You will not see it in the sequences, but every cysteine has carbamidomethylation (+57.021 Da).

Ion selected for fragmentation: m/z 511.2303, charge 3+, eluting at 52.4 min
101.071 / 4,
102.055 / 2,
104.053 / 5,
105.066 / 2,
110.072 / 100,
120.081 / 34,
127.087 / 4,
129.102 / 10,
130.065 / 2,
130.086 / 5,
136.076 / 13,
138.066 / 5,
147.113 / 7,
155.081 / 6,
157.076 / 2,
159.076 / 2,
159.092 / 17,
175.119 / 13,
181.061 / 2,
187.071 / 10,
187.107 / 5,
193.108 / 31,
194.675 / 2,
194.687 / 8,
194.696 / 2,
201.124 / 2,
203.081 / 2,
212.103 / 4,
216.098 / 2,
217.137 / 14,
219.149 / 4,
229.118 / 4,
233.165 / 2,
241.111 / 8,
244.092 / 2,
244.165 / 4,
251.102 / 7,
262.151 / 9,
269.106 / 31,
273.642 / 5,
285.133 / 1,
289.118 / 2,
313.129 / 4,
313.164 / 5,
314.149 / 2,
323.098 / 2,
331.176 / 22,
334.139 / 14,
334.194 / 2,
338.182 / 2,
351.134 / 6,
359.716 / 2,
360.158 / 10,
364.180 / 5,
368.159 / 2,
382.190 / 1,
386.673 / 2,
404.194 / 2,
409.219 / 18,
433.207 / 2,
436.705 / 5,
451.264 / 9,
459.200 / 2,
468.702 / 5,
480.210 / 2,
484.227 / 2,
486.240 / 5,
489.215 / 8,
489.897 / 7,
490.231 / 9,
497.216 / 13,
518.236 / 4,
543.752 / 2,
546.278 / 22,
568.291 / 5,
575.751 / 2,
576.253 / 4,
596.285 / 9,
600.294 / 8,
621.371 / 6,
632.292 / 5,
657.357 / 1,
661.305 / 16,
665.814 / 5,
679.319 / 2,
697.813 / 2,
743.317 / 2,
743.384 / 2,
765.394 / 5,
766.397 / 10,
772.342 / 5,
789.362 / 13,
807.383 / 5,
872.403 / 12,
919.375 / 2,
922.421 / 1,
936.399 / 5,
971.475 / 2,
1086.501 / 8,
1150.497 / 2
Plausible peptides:
* HMLDVM[+15.9949]QDHFSR (very high, 99%)
Modifications: oxidation on M6
Formula: C64H98N20O20S2
Calculated mass: 1530.6708 Da
Cleavages seen: 11 of 11
Source protein: Clusterin (CLU, P10909)
Protein positions: 171-182
Residues whose order the peaks leave open: none
Matched peaks: y_1 175.12; y_2 262.15; y_3 409.22; y_4 546.28; y_4++ 273.64; y_5 661.31; y_6 789.36; y_7 936.40; y_7++ 468.70; y_8++ 518.24; y_9 1150.50; y_9++ 575.75; y_10++ 632.29; y_11++ 697.81; b_2 269.11; b_3 382.19; b_4 497.22; b_5 596.29; b_6 743.32; y_6-NH3 772.34; y_6-NH3++ 386.67; y_7-CH4SO 872.40; y_7-NH3 919.38; y_7-CH4SO++ 436.71; y_8-CH4SO++ 486.24; y_9-CH4SO 1086.50; y_9-CH4SO++ 543.75; y_10-CH4SO++ 600.29; y_11-CH4SO++ 665.81; b_3-H2O 364.18; b_6-CH4SO 679.32; b_7-CH4SO 807.38; a_2 241.11; a_5 568.29; p-CH4SO+++ 489.90; int. LD-CO 201.12; int. QD-CO 216.10; int. LD 229.12; int. QD 244.09; int. HF 285.13; int. MLD 360.16; immonium Q 101.07; immonium M 104.05; immonium H 110.07; immonium F 120.08; p-CH4SO+++ iso1 490.23

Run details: The biological source of the sample is Homo sapiens. Experimental condition: extract: depleted plasma, basic reversed-phase peptide fraction; fraction: 7. How were the ions fragmented? By HCD.